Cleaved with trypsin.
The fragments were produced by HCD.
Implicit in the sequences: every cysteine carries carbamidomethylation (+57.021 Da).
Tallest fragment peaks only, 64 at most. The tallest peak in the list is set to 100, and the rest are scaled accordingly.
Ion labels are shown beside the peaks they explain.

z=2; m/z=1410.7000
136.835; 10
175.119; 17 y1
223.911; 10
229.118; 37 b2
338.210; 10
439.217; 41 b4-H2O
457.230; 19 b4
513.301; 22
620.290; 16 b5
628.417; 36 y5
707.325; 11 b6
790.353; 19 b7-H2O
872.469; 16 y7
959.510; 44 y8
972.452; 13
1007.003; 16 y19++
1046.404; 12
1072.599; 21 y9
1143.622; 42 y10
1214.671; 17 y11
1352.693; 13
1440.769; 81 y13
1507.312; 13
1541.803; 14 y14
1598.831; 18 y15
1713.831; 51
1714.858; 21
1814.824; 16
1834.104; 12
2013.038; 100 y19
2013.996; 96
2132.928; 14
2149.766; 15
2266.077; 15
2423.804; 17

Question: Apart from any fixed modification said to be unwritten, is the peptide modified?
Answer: Yes, modified as follows: deamidation on N11.

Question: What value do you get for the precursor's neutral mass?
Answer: M = (m/z − 1.00728) × 2 = 2819.385 Da.

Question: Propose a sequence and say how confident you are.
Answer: EVLDYSTPTTN(deam)GTPEAALSEDINLIR (0.99)

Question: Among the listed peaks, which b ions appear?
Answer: b2, b4, b5 and b6.

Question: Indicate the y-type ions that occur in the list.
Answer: y1, y5, y7, y8, y9, y10, y11, y13, y14, y15 and y19.